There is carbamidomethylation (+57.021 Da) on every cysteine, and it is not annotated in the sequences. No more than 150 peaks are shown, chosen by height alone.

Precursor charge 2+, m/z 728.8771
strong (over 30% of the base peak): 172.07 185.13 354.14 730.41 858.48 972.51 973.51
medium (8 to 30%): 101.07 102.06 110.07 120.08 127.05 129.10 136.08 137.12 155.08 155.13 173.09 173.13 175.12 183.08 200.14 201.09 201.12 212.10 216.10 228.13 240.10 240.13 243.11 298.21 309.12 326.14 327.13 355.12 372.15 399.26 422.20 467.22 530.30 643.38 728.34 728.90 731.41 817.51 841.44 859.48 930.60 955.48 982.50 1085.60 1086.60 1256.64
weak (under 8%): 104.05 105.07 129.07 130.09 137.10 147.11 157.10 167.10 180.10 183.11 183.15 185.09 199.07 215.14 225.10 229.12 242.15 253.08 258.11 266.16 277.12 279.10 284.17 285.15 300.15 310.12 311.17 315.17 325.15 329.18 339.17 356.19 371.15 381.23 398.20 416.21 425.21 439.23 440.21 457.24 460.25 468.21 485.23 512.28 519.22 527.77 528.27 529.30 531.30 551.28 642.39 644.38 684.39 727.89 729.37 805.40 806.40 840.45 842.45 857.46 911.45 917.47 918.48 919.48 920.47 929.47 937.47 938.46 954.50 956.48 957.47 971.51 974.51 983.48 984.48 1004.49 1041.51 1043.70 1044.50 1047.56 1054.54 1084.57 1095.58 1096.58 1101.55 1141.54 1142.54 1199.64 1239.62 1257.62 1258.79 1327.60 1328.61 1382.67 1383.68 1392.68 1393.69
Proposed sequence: EAGNINQSLMTLR[Label:13C(6)15N(4)] (0.99)
Mods: a heavy SILAC label on R13
Elemental formula: C53[13C]6H103N15[15N]4O21S
Precursor mass error: +1.2 ppm
Bonds covered: 10 of 12
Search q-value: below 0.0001
Source protein: Kinesin-like protein KIF23 (KIF23, Q02241)
Residues: 356-368
Precursor neutral mass: 1455.740 Da
Peak assignments: 972.51: y8, 185.13: y1, 172.07: GN internal, 973.51: y8 13C, 858.48: y7, 354.14: b4-H2O, 530.30: y4, 173.13: SL-CO internal, 183.08: b2-H2O, 399.26: y3, 1085.60: y9, 643.38: y5, 467.22: b5-H2O, 201.12: SL internal, 240.10: b3-H2O, 173.09: a2, 102.06: a1, 372.15: b4, 243.11: NQ internal, 955.48: y8-NH3, 355.12: b4-NH3, 216.10: QS internal, 1086.60: y9 13C, 859.48: y7 13C, 298.21: y2, 201.09: b2, 200.14: NI-CO internal, 228.13: NI internal, 101.07: imm. Q, 841.44: y7-NH3, 468.21: b5-NH3, 258.11: b3, 129.07: AG internal, 183.11: SL-H2O internal, 311.17: QSL-H2O internal, 974.51: y8 13C2, 954.50: y8-H2O, 329.18: QSL internal, 285.15: GNI internal, 956.48: y8-NH3 13C, 840.45: y7-H2O, 457.24: a5, 215.14: TL internal, 644.38: y5 13C, 1141.54: b11-H2O, 485.23: b5, 1199.64: y10, 842.45: y7-NH3 13C, 104.05: imm. M, 356.19: INQ internal, 531.30: y4 13C, 1239.62: y11-NH3, 1142.54: b11-H2O 13C

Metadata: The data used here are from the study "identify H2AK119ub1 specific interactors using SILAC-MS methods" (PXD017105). Taxonomy: Homo sapiens. Enzyme used for proteolysis: trypsin. The mass spectrometer used was Q Exactive, with HCD as the fragmentation method.